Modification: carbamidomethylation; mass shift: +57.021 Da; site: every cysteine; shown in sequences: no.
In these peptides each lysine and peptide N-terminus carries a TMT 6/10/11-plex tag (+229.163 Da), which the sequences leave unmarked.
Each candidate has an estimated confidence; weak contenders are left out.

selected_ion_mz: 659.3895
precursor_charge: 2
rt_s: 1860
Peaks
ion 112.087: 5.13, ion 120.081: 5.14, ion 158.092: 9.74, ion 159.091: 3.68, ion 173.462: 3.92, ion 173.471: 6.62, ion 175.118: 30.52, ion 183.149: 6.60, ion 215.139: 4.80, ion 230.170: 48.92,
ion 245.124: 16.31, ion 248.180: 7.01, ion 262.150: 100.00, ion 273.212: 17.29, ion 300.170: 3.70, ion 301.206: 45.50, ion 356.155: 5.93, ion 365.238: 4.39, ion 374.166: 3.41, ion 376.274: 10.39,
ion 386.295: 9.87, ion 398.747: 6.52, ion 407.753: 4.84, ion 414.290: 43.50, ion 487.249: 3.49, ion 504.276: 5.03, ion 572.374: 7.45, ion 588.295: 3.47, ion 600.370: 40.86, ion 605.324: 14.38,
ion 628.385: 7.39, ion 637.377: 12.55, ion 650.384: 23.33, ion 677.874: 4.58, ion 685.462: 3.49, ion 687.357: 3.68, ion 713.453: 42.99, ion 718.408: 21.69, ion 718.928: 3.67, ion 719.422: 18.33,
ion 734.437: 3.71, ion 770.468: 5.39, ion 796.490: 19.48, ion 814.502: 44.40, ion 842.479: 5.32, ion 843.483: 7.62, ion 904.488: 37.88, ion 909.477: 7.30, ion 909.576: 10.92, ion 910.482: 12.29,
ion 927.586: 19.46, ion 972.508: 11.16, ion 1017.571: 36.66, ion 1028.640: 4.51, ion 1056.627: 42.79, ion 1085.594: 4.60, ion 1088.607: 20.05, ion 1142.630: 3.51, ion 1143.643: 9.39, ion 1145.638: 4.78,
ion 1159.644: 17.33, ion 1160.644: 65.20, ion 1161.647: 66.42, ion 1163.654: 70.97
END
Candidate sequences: {"ALWLTLESR": "very high"}
Elemental formula: C58[13C]4H101N14[15N]O16 | Precursor error: -0.8 ppm | Intensity explained: 63% | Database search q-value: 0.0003 | Protein: Ribosomal protein (CTHT_0034790, G0S6G0) | Position in protein: 314-322
Ion assignments: 112.087 (immonium R-NH3) | 158.092 (y1-NH3) | 159.091 (immonium W) | 175.118 (y1) | 215.139 (LT internal) | 230.170 (cleaved tag) | 245.124 (y2-NH3) | 262.150 (y2) | 273.212 (a1) | 300.170 (LW internal) | 301.206 (b1) | 374.166 (y3-NH3) | 386.295 (a2) | 414.290 (b2) | 487.249 (y4-NH3) | 504.276 (y4) | 572.374 (a3) | 588.295 (y5-NH3) | 600.370 (b3) | 605.324 (y5) | 650.384 (prec-H2O++) | 685.462 (a4) | 713.453 (b4) | 718.408 (y6) | 796.490 (b5-H2O) | 814.502 (b5) | 904.488 (y7) | 909.576 (b6-H2O) | 927.586 (b6) | 1017.571 (y8) | 1056.627 (b7)

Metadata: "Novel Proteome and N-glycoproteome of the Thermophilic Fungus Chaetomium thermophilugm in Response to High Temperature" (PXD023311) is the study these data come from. The analysed material came from Thermochaetoides thermophila. The proteins underwent trypsin digestion. Instrument used: Q Exactive Plus. Fragmentation used: HCD.